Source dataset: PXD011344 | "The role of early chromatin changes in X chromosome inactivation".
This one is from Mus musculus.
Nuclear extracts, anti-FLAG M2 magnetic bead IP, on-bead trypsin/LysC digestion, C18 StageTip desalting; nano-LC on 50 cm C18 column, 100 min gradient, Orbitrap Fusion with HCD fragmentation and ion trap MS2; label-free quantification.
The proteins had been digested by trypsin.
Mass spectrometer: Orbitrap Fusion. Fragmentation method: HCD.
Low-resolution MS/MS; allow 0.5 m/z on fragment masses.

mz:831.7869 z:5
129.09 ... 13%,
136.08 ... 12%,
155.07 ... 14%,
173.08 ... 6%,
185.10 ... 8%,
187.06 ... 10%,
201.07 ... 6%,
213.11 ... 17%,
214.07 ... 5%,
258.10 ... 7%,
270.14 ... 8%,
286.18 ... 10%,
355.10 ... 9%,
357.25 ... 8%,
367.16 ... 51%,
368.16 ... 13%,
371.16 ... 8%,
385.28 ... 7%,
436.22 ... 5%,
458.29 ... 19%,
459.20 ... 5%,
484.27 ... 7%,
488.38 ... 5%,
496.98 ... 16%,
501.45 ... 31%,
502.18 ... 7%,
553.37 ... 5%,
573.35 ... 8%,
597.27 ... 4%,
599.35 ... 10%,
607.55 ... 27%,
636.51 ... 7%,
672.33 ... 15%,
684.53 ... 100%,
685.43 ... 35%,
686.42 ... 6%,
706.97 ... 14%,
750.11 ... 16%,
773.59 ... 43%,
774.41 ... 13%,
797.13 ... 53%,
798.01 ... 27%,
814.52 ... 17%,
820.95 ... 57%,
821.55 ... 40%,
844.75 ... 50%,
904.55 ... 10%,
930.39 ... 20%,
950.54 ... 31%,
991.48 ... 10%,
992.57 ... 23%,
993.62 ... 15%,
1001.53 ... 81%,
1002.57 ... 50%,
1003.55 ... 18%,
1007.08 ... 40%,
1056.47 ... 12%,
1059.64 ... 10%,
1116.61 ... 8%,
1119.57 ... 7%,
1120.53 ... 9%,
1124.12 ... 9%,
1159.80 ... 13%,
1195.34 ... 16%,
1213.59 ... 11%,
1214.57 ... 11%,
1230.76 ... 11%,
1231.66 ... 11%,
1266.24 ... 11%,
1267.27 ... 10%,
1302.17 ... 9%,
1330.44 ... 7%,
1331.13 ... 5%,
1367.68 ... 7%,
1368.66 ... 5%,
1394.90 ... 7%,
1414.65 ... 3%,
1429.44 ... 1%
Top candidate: RVDIDEFDENKFVDEHEEAAAAAGEPGPDPCEVDGLLR
Match confidence: 0.98
PTMs: none
Elemental formula: C177H268N48O66S
Protein: Actin-related protein 2/3 complex subunit 5-like protein (Arpc5l, Q9D898)
Protein's organism: Mus musculus
Ion assignments:
m/z 201.07: y3 2+ +LLR
m/z 458.29: y4 +G
m/z 573.35: y5 +D
m/z 672.33: y6 +V
m/z 904.55: y8 +CE
m/z 1001.53: y9 +P
m/z 501.45: y9 2+
m/z 1116.61: y10 +D
m/z 1213.59: y11 +P
m/z 607.55: y11 2+
m/z 1367.68: y13 +PG
m/z 684.53: y13 2+
m/z 371.16: b3 +RVD
m/z 484.27: b4 +I
m/z 599.35: b5 +D
m/z 1119.57: b9
m/z 1059.64: b17 2+
m/z 1124.12: b18 2+ +E
m/z 1159.80: b19 2+ +A
m/z 773.59: b19 3+
m/z 1195.34: b20 2+ +A
m/z 797.13: b20 3+
m/z 1230.76: b21 2+ +A
m/z 820.95: b21 3+
m/z 1266.24: b22 2+ +A
m/z 844.75: b22 3+
m/z 1330.44: b24 2+ +AG
m/z 1394.90: b25 2+ +E
m/z 930.39: b25 3+
m/z 270.14: y2-H2O
m/z 129.09: a1 or b2 2+
m/z 459.20: y4 M+1
m/z 1002.57: y9 M+1
m/z 1368.66: y13 M+1